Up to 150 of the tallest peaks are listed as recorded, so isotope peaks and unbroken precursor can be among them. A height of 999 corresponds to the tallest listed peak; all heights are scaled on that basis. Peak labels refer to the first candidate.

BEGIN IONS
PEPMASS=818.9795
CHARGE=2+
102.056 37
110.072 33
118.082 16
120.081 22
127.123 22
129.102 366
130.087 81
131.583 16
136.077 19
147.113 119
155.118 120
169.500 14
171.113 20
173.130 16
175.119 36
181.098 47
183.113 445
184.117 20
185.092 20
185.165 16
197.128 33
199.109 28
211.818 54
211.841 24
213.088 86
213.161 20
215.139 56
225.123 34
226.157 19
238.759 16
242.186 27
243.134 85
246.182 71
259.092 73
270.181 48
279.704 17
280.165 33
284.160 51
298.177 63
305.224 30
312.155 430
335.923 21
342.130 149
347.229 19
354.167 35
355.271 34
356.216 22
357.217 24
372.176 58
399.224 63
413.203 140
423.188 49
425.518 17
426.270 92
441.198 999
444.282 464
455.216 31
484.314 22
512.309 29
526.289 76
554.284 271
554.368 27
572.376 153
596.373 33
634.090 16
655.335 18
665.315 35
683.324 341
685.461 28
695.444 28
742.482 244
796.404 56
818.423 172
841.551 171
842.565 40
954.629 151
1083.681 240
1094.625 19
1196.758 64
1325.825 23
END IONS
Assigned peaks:
* 147.113 = y(1)
* 246.182 = y(2)
* 347.229 = y(3)
* 444.282 = y(4)
* 572.376 = y(5)
* 685.461 = y(6)
* 742.482 = y(7)
* 841.551 = y(8)
* 954.629 = y(9)
* 1083.681 = y(10)
* 1196.758 = y(11)
* 183.113 = b(2)
* 312.155 = b(3)
* 441.198 = b(4)
* 554.284 = b(5)
* 683.324 = b(6)
* 796.404 = b(7)
* 129.102 = y(1)-H2O
* 130.087 = y(1)-NH3
* 426.270 = y(4)-H2O
* 554.368 = y(5)-H2O
* 423.188 = b(4)-H2O
* 665.315 = b(6)-H2O
* 155.118 = a(2)
* 284.160 = a(3)
* 413.203 = a(4)
* 526.289 = a(5)
* 171.113 = internal GI
* 181.098 = internal PT-H2O
* 185.165 = internal IV-CO
* 199.109 = internal PT
* 213.161 = internal IV
* 215.139 = internal EI-CO
* 225.123 = internal EI-H2O
* 226.157 = internal KP
* 242.186 = internal IK
* 243.134 = internal EI
* 259.092 = internal EE
* 270.181 = internal IVG
* 280.165 = internal PTV-H2O
* 298.177 = internal PTV
* 354.167 = internal EEI-H2O
* 356.216 = internal IEI
* 372.176 = internal EEI
* 399.224 = internal EIVG
* 102.056 = imm E
* 184.117 = b(2) M+1
Peptide call: (+26)-VGEEIEIVGIKPTVK (highly likely)
Mods: an acetaldehyde adduct on the N-terminus
Calculated monoisotopic mass: 1635.9447 Da
Intensity explained: 84%
Cleavages seen: 13 of 14
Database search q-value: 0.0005
Species: Cupriavidus necator

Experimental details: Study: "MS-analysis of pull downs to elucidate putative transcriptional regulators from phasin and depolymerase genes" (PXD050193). The sample analysed here came from Cupriavidus necator H16. Sample details: strain: Re2058/pCB113 (derived from H16); material: promoter pull-down eluate from crude protein extract; medium: mineral salts medium with canola oil and urea; treatment: promoter DNA pull-down. Cleavage enzyme: trypsin. Source instrument: Q Exactive HF. The peak lists were processed by MaxQuant, which moves fragments of known charge to their 1+ m/z.